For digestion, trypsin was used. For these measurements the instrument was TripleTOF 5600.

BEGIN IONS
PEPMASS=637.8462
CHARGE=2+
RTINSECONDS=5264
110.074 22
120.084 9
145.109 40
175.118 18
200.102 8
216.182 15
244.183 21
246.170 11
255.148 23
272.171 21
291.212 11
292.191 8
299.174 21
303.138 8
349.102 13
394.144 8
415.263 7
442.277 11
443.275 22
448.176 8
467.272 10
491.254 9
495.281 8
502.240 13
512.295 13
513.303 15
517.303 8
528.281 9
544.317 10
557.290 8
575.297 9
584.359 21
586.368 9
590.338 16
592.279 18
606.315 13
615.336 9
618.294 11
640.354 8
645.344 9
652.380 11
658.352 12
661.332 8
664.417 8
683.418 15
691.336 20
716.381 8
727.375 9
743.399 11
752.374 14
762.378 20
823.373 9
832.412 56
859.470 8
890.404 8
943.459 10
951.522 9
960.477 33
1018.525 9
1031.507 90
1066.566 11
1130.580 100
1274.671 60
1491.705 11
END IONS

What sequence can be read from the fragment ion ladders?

The precursor at m/z 637.8462 with charge 2+ has a neutral mass of 1273.678 Da.

Reading the y ions from the C-terminus, with water plus a proton (19.018) as the start:
y1 175.118: +156.100 = R
y2 272.171: +97.053 = P
y4 442.277: +170.106 = possibly A + V, or G + L/I (order not shown)
y6 584.359: +142.082 = perhaps A + A
y7 683.418: +99.059 = V
y8 832.412: +148.994 = C(+45.99)
y9 960.477: +128.065 = Q
y10 1031.507: +71.030 = A
Spacing between the final y ion and MH+: 243.18 = V with the terminal +144.10

Starting from a proton (1.007), the b series reads from the N-terminus:
b? 443.275: +442.268 = residues left unassigned
b? 592.279: +149.004 = C(+45.99)
b? 691.336: +99.057 = V
b? 762.378: +71.042 = A

The complement of y 442.277 lies 71.04 from b 762.378: A

Reading, N- to C-terminus: (itraq4)-VAQC(mmts)VAA<gap 170.106>PR (unresolved stretches are given as masses).

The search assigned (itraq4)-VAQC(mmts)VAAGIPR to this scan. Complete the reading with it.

170.106: GI, 170.106 by calculation
Whole peptide: calculated 1273.676 Da, measured 1273.678.

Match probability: 99%
Interpreted peaks:
175.118	y1+
272.171	y2+
442.277	y4+
584.359	y6+
683.418	y7+
832.412	y8+
960.477	y9+
1031.507	y10+
443.275	b3+
592.279	b4+
691.336	b5+
762.378	b6+
255.148	y2-NH3+
943.459	y9-NH3+
216.182	a1+
200.102	AAG internal
349.102	AQC(mmts) internal
145.109	whole tag